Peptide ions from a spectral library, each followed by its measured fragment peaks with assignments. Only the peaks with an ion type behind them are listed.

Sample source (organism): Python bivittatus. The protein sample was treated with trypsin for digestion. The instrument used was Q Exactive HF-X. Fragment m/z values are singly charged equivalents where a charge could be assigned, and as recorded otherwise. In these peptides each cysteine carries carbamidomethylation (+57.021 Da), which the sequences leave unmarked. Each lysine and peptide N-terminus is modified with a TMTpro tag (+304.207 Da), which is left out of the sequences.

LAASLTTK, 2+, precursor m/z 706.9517
• 305.214 → 405 <whole tag>;
• 390.304 → 283 <a1>;
• 418.299 → 638 <b1>;
• 451.320 → 400 <y1>;
• 461.340 → 34 <a2>;
• 489.336 → 426 <b2>;
• 532.378 → 36 <a3>;
• 552.368 → 272 <y2>;
• 560.373 → 332 <b3>;
• 619.411 → 56 <a4>;
• 629.395 → 72 <b4-H2O>;
• 647.405 → 362 <b4>;
• 653.416 → 355 <y3>;
• 697.950 → 25 <precursor-H2O^2>;
• 732.495 → 65 <a5>;
• 742.479 → 121 <b5-H2O>;
• 760.489 → 212 <b5>;
• 766.500 → 132 <y4>;
• 843.526 → 58 <b6-H2O>;
• 853.532 → 212 <y5>;
• 861.537 → 197 <b6>;
• 924.570 → 170 <y6>;
• 944.575 → 56 <b7-H2O>;
• 962.584 → 47 <b7>;
• 995.607 → 250 <y7>;
• 1412.899 → 999 <precursor>
Probability correct: 0.99

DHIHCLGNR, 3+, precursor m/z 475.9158
• 110.072 → 999 <imm. H>;
• 112.087 → 56 <imm. R-NH3>;
• 175.119 → 388 <y1>;
• 279.153 → 74 <b2^2>;
• 305.214 → 63 <whole tag>;
• 346.183 → 105 <y3>;
• 378.682 → 150 <y6^2>;
• 420.241 → 431 <b1>;
• 459.267 → 118 <y4>;
• 529.305 → 175 <a2>;
• 557.301 → 545 <b2>;
• 619.297 → 586 <y5>;
• 642.389 → 101 <a3>;
• 670.385 → 85 <b3>;
• 756.357 → 396 <y6>;
• 869.442 → 75 <y7>
Probability correct: 0.99

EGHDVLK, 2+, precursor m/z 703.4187
• 110.072 → 13 <imm. H>;
• 305.214 → 50 <whole tag>;
• 310.115 → 10 <internal GHD>;
• 406.262 → 22 <a1>;
• 434.257 → 120 <b1>;
• 451.320 → 161 <y1>;
• 491.279 → 45 <b2>;
• 564.404 → 118 <y2>;
• 600.342 → 35 <a3>;
• 628.337 → 61 <b3>;
• 663.472 → 133 <y3>;
• 743.364 → 275 <b4>;
• 778.499 → 78 <y4>;
• 814.441 → 37 <a5>;
• 842.433 → 136 <b5>;
• 915.558 → 36 <y5>;
• 927.521 → 16 <a6>;
• 955.516 → 129 <b6>;
• 972.583 → 88 <y6>;
• 1405.829 → 999 <precursor>
Probability correct: 0.99

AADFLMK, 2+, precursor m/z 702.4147
• 120.081 → 63 <imm. F>;
• 305.214 → 342 <whole tag>;
• 334.140 → 36 <internal ADF>;
• 348.257 → 157 <a1>;
• 376.252 → 431 <b1>;
• 447.224 → 24 <internal ADFL>;
• 447.289 → 164 <b2>;
• 451.320 → 612 <y1>;
• 562.316 → 912 <b3>;
• 582.361 → 438 <y2>;
• 681.390 → 102 <a4>;
• 695.445 → 268 <y3>;
• 709.384 → 567 <b4>;
• 794.474 → 100 <a5>;
• 822.468 → 589 <b5>;
• 842.514 → 337 <y4>;
• 925.516 → 34 <a6>;
• 953.510 → 291 <b6>;
• 957.539 → 139 <y5>;
• 1028.577 → 189 <y6>;
• 1403.821 → 999 <precursor>
Probability correct: 0.99

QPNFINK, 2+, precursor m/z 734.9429
• 212.103 → 92 <internal PN>;
• 305.214 → 269 <whole tag>;
• 359.171 → 147 <internal PNF>;
• 405.278 → 314 <a1>;
• 433.273 → 999 <b1>;
• 451.320 → 231 <y1>;
• 472.255 → 39 <internal PNFI>;
• 548.338 → 34 <y2-NH3>;
• 565.363 → 349 <y2>;
• 586.299 → 26 <internal PNFIN>;
• 644.369 → 83 <b3>;
• 678.447 → 156 <y3>;
• 763.442 → 73 <a4>;
• 791.437 → 154 <b4>;
• 825.516 → 119 <y4>;
• 876.530 → 24 <a5>;
• 904.522 → 109 <b5>;
• 922.540 → 21 <y5-NH3>;
• 939.559 → 44 <y5>;
• 1018.563 → 35 <b6>;
• 1019.588 → 79 <y6-NH3>;
• 1036.612 → 672 <y6>;
• 1468.874 → 423 <precursor>
Probability correct: 0.99

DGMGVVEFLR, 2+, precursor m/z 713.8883
• 112.087 → 21 <imm. R-NH3>;
• 120.081 → 125 <imm. F>;
• 158.092 → 49 <y1-NH3>;
• 175.119 → 315 <y1>;
• 271.176 → 62 <y2-NH3>;
• 288.203 → 102 <y2>;
• 305.214 → 43 <whole tag>;
• 418.245 → 37 <y3-NH3>;
• 420.241 → 114 <b1>;
• 435.271 → 174 <y3>;
• 477.263 → 23 <b2>;
• 564.315 → 22 <y4>;
• 608.304 → 27 <b3>;
• 663.383 → 24 <y5>;
• 665.325 → 107 <b4>;
• 736.398 → 32 <a5>;
• 764.393 → 203 <b5>;
• 819.473 → 41 <y7>;
• 863.462 → 116 <b6>;
• 950.514 → 24 <y8>;
• 990.513 → 18 <y9-NH3>;
• 992.504 → 134 <b7>;
• 1007.534 → 625 <y9>;
• 1139.572 → 42 <b8>;
• 1426.768 → 999 <precursor>
Probability correct: 0.99